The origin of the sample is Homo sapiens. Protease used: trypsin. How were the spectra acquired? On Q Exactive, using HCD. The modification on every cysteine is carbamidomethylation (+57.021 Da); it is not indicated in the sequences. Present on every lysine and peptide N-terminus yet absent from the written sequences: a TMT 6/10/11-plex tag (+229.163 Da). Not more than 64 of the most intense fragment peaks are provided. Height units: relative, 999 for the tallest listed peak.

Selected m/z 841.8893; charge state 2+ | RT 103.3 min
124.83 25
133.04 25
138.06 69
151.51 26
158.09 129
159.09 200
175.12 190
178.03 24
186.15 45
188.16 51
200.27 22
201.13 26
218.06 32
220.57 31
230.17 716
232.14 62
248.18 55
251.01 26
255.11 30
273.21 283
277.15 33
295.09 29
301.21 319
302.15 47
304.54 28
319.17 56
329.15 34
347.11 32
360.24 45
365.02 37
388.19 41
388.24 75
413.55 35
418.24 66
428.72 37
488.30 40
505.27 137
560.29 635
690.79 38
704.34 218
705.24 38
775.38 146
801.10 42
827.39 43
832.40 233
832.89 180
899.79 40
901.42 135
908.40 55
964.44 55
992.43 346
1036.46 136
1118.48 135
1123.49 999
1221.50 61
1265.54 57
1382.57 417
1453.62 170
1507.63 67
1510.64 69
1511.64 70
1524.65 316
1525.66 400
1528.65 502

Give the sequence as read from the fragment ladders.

The precursor is at m/z 841.8893, its charge is 2+, and its neutral mass is 1681.764 Da.

From the C-terminus, the y series, with water plus one proton (19.018) as its origin:
y1 175.12: +156.10 = R
y2 232.14: +57.02 = G
y3 319.17: +87.03 = S
y4 418.24: +99.07 = V
y5 505.27: +87.03 = S
y(n) 908.40: +403.13 = unidentified residues
y(n) 1036.46: +128.06 = a gap that could be Q, or A + G
y(n) 1123.49: +87.03 = S
y(n) 1382.57: +259.08 = a gap that could be C(+57.02) + V, or M + Q
Gap between the last y ion and the whole peptide (MH+): 300.20 = A with the terminal +229.16

Series: b; read from: N-terminus; start: a proton (1.007):
b1 301.21: +300.20 = A with the terminal +229.16
b2 388.24: +87.03 = S
b4 560.29: +172.05 = a gap that could be D + G
b6 704.34: +144.05 = a gap that could be G + S
b7 775.38: +71.04 = A
b8 832.40: +57.02 = G
b9 992.43: +160.03 = C(+57.02)
b11 1265.54: +273.11 = a gap that could be C(+57.02) + L/I, or S + W

Given the precursor mass, the b ion at 704.34 and the y ion at 1036.46 break bonds that are 57.02 apart: G
Given the precursor mass, the b ion at 992.43 and the y ion at 505.27 break bonds that are 186.08 apart: W

So far the sequence reads AS<172.05>SGAGCWSVSGR, with masses in place of the unread parts.

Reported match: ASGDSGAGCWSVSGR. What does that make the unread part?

172.05: GD, 172.048 by calculation
Peptide mass: 1681.768 Da (calculated).

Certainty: secure, 99%
Fragment matches: imm(C(cam)) at 133.04, y1-NH3+ at 158.09, imm(W) at 159.09, y1+ at 175.12, GC internal at 218.06, intact tag at 230.17, y2+ at 232.14, a1+ at 273.21, b1+ at 301.21, y3-NH3+ at 302.15, y3+ at 319.17, CW internal at 347.11, a2+ at 360.24, b2+ at 388.24, y4+ at 418.24, y5+ at 505.27, b4+ at 560.29, b6+ at 704.34, b7+ at 775.38, b8+ at 832.40, parent-H2O++ at 832.89, y8+ at 908.40, a9+ at 964.44, b9+ at 992.43, y10+ at 1036.46, y11+ at 1123.49, y12-NH3+ at 1221.50, b11+ at 1265.54, y14+ at 1382.57